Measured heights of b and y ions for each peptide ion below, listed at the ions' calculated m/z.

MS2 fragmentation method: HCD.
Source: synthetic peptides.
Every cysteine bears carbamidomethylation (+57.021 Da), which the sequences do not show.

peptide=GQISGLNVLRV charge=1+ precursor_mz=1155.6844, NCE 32
186.087 260 b2+
274.187 117 y2+
299.171 147 b3+
386.203 90 b4+
387.271 305 y3+
443.225 165 b5+
486.340 193 y4+
556.309 289 b6+
600.383 143 y5+
670.352 315 b7+
713.467 95 y6+
769.420 839 b8+
770.488 226 y7+
857.520 182 y8+
882.504 209 b9+
970.604 122 y9+
1038.605 999 b10+
1098.663 90 y10+

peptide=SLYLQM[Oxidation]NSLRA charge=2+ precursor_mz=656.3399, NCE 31
201.123 566 b2+
246.156 167 y2+
359.240 89 y3+
364.187 610 b3+
418.208 154 y7++
446.272 167 y4+
474.750 144 y8++
477.271 54 b4+
556.282 146 y9++
560.315 317 y5+
605.329 21 b5+
707.350 575 y6+
835.409 999 y7+
948.493 720 y8+
1111.556 475 y9+

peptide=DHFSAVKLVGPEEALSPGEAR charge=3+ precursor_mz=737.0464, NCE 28
175.119 527 y1+
246.156 162 y2+
253.093 999 b2+
400.162 385 b3+
449.743 175 b8++
487.194 96 b4+
529.273 533 y5+
558.231 90 b5+
578.286 186 y11++
606.796 107 y12++
616.305 659 y6+
640.835 95 b12++
657.299 228 b6+
729.389 521 y7+
740.875 310 b14++
776.920 205 y15++
797.417 94 b15++
800.426 375 y8+
826.454 160 y16++
840.933 112 b16++
898.478 117 b8+
905.489 397 y18++
929.469 227 y9+
979.023 454 y19++
997.547 166 b9+
1155.564 129 y11+
1212.585 291 y12+